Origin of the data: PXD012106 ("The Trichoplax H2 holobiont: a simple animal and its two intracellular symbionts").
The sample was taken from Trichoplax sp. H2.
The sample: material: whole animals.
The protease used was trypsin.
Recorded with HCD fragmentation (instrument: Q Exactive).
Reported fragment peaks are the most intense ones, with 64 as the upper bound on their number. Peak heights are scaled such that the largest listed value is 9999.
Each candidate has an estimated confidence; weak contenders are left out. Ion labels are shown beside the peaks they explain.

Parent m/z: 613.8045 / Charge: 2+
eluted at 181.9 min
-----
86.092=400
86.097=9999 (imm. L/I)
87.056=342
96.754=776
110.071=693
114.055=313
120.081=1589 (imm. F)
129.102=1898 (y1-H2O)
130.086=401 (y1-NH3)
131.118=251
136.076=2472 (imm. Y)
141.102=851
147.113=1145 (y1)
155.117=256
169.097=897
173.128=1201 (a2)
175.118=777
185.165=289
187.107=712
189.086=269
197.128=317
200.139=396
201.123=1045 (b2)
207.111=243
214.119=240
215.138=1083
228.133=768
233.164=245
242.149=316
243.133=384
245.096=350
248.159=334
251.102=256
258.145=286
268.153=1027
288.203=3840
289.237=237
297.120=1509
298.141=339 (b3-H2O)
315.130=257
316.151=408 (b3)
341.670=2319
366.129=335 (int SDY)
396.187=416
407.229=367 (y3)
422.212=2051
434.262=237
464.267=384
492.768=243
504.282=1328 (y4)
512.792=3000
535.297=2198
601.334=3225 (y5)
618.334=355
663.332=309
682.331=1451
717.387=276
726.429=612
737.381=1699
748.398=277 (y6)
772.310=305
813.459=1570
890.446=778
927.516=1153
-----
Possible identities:
- LSDYFPPPYK (90%)
Mass error: -6.1 ppm
Matched intensity: 40%
Backbone bonds with an ion: 7 of 9
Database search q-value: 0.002
Source protein: Cytochrome c1, heme protein, mitochondrial (TRIADDRAFT_37081, B3RJF4)
Observed mass: 1225.594 Da
Order not shown by the fragments: L1-S2, P8-Y9